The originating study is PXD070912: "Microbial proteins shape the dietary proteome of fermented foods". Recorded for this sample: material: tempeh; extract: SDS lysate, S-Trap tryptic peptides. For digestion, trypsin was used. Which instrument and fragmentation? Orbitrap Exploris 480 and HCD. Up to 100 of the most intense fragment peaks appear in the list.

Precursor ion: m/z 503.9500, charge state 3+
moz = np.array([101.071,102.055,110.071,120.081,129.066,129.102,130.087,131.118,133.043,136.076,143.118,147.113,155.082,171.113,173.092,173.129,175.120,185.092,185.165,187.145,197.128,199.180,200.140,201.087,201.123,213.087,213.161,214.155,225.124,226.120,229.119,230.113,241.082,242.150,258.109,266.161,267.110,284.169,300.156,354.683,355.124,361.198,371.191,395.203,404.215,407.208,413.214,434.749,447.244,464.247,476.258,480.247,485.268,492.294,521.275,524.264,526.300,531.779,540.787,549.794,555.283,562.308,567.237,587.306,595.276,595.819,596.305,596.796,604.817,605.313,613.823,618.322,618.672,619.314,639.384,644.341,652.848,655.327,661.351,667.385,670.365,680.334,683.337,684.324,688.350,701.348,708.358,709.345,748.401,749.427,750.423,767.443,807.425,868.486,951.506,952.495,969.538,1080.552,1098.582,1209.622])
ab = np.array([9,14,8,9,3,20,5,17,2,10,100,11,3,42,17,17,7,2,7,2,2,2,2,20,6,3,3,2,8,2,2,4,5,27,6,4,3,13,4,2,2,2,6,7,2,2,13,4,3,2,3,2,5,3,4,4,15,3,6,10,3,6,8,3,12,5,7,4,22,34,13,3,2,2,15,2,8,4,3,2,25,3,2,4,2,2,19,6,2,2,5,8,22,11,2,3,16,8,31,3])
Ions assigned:
101.07	immonium Q
102.06	immonium E
110.07	immonium H
129.10	y1-H2O
130.09	y1-NH3
143.12	a2
147.11	y1
171.11	b2
185.17	internal-VL-CO
213.16	internal-VL
214.16	internal-LQ-CO
230.11	internal-TQ
242.15	internal-LQ
258.11	internal-QE
266.16	y2-H2O
267.11	internal-EH
284.17	y2
371.19	internal-LQE
395.20	y3-H2O
413.21	y3
434.75	y7++
447.24	y11+++
485.27	y8++
526.30	y4
540.79	y9-H2O++
549.79	y9++
604.82	y10-H2O++
605.31	y10-NH3++
613.82	y10++
639.38	y5
670.37	y11++
749.43	y6-H2O
767.44	y6
868.49	y7
969.54	y8
1098.58	y9
Rank 1: AVLQETTQLIEHK (confidence 99%)
Modifications: none
Intensity explained: 61%
Observed mass: 1508.828 Da
Order not shown by the fragments: A1-V2
Likely co-fragmented peptide: AEVIDDFAK [z=2] - b2 201.09, b3 300.16, y4 480.25, y5 595.28, y6 708.36, y7 807.43